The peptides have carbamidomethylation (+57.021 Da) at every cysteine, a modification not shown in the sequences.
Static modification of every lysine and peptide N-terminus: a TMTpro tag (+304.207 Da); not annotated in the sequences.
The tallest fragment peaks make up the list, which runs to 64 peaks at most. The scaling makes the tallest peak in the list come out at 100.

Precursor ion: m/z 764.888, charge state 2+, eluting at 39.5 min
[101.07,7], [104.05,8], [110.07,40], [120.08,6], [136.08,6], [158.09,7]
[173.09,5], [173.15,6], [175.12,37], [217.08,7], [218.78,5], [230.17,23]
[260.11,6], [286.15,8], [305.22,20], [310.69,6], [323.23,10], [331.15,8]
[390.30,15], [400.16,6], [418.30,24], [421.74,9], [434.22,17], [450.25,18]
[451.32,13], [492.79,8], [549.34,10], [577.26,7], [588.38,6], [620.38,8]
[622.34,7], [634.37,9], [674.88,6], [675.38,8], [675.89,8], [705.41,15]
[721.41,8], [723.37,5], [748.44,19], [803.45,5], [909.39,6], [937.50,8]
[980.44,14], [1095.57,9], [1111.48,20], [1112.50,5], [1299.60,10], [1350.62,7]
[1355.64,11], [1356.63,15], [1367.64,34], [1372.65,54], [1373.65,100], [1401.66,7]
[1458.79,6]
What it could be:
1. IMAQMSEMQR, probability 0.99
Elemental formula: C56[13C]7H110N16[15N]2O19S3; Monoisotopic mass: 1527.7532 Da; Share of listed intensity explained: 32%; Backbone bonds with an ion: 6 of 9; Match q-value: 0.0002; Measured neutral mass: 1527.761 Da; Residues the ladder does not order: M5-E7, M8-Q9
Labelled peaks: 175.12 y1, 434.22 y3, 909.39 y7, 980.44 y8, 1111.48 y9, 418.30 b1, 549.34 b2, 620.38 b3, 748.44 b4, 1095.57 b7, 158.09 y1-NH3, 286.15 y2-NH3, 390.30 a1, 331.15 MAQ internal, 101.07 immonium Q, 104.05 immonium M, 305.22 tag ion

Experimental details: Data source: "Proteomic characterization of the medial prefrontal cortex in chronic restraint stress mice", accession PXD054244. Species: Mus musculus. Enzymatic digestion was performed using trypsin. Spectrometer: Orbitrap Fusion Lumos.